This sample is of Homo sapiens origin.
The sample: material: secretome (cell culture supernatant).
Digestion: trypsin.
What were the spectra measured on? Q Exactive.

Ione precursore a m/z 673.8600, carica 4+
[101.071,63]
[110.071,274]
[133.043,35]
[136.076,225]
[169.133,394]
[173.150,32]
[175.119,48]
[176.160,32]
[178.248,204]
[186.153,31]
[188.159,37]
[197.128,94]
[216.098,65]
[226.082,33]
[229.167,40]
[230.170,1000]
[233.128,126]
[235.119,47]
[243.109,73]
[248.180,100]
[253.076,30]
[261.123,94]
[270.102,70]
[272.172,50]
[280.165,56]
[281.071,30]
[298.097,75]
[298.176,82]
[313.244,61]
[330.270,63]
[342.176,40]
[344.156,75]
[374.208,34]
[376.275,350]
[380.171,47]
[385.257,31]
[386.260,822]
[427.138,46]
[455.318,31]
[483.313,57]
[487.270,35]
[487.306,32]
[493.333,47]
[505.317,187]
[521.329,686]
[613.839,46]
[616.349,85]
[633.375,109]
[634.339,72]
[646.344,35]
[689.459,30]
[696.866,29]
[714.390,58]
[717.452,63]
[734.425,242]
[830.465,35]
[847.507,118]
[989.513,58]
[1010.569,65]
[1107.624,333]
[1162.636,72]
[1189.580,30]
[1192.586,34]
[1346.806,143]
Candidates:
1. YK[+229.1629]PVTNQVEC[+57.0215]HPYLTQEK[+229.1629] (99%)
Mods: a TMT 6/10/11-plex tag on K2, carbamidomethylation on C10 and a TMT 6/10/11-plex tag on K18 | Theoretical neutral mass: 2691.4096 Da | Mass error: +0.5 ppm | Cleavages seen: 9 of 17 | Neutral mass: 2691.411 Da
Peak assignments: 230.170 [whole tag], 521.329 [b2+], 376.275 [y1+], 1107.624 [y7+], 110.071 [imm(H)], 734.425 [y4+], 136.076 [imm(Y)], 505.317 [y2+], 847.507 [y5+], 633.375 [y3+], 616.349 [y3-NH3+], 298.176 [int. PVT], 344.156 [int. TNQ], 1010.569 [y6+], 101.071 [imm(Q)], 717.452 [b4+], 280.165 [int. PVT-H2O], 493.333 [a2+], 613.839 [y8-H2O++], 427.138 [int. EC[+57.0215]H], 342.176 [int. NQV], 133.043 [imm(C(cam))], 374.208 [int. PYL], 487.306 [y2-H2O+], 689.459 [a4+]